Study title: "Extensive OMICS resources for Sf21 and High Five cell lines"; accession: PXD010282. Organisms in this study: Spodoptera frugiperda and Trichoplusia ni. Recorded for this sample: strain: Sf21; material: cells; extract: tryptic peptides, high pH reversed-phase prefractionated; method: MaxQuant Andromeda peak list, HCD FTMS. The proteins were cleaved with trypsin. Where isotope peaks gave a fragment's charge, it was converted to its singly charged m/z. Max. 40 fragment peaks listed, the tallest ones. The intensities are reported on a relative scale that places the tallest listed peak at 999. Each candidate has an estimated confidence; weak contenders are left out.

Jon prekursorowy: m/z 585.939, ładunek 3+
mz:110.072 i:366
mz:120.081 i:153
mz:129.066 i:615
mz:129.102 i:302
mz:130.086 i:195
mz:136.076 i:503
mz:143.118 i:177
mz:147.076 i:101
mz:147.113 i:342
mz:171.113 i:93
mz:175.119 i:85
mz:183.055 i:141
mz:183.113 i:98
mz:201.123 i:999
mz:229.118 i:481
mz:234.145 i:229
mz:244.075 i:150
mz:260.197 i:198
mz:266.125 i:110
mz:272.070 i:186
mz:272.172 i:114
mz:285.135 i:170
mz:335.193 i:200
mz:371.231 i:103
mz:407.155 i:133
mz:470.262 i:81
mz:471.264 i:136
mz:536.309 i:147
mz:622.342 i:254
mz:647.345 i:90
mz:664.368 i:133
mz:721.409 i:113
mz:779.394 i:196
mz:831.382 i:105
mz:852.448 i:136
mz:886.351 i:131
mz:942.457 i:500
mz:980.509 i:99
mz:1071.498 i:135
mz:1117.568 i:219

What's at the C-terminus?
That is lysine (K).

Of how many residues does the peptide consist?
Residues: 15.

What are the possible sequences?
EC[+57.0215]TTFHQMVSSLTSK (confidence 99%)

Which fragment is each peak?
110.072 [immonium H], 120.081 [immonium F], 129.102 [y1-H2O], 130.086 [y1-NH3], 147.113 [y1], 234.145 [y2], 272.070 [b2-H2O], 335.193 [y3], 622.342 [y6], 721.409 [y7], 852.448 [y8], 886.351 [b7-H2O], 980.509 [y9], 1117.568 [y10]

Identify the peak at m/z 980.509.
m/z 980.509 is y9: the last 9 residues (QMVSSLTSK), charge 1+.

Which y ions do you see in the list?
y1, y2, y3, y6, y7, y8, y9 and y10.

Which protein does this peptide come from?
Ankyrin repeat and MYND domain-containing protein 2 (LOC126912202, A0A9R0F1I1, Spodoptera frugiperda), residues 285 to 299 (not unique: other genes encoding it, 1).

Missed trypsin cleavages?
None present.